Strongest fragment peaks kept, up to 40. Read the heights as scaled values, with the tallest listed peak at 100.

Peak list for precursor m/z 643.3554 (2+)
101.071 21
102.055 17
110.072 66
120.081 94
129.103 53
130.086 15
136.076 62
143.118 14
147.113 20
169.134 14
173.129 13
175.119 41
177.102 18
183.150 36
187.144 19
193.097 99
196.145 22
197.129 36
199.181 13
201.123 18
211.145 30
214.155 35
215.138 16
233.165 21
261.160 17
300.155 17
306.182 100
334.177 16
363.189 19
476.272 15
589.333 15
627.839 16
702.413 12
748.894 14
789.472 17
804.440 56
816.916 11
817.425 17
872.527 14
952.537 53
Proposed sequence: (cam)-YLYTLVITDK - moderate
Precursor neutral mass: 1284.696 Da
Assignments:
306.182	a2
193.097	a1
136.076	imm Y
129.103	y1-H2O
952.537	y8
147.113	y1
363.189	y3
789.472	y7
334.177	b2
476.272	y4
130.086	y1-NH3

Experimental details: The sample derives from Homo sapiens. Protease for the digest: trypsin. Instrument = Q Exactive HF; fragmentation = HCD.